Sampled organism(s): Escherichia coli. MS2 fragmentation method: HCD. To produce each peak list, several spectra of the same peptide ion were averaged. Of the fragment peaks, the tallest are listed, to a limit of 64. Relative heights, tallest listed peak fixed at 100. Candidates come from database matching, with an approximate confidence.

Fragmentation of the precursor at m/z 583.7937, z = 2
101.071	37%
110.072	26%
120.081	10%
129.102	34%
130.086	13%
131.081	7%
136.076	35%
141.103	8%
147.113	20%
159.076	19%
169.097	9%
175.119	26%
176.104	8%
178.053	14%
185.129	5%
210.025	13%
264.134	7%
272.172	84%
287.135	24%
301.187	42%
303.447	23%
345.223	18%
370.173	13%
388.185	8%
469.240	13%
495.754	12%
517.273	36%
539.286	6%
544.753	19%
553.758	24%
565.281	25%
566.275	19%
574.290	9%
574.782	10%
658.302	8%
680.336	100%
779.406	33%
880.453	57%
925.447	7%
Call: TGQTVYGDAVR - high, 99%
Calculated mass: 1165.5728 Da | Matched intensity: 51% | Bonds covered: 7 of 10 | Order not fixed by the main ion series: T1-G2, G7-D8, A9-V10
Annotation:
175.119 y1
345.223 y3
517.273 y5
680.336 y6
779.406 y7
880.453 y8
159.076 b2
287.135 b3
388.185 b4
495.754 y9-H2O^2+
370.173 b4-H2O
469.240 b5-H2O
131.081 a2
574.782 precursor-H2O^2+
101.071 immonium Q
136.076 immonium Y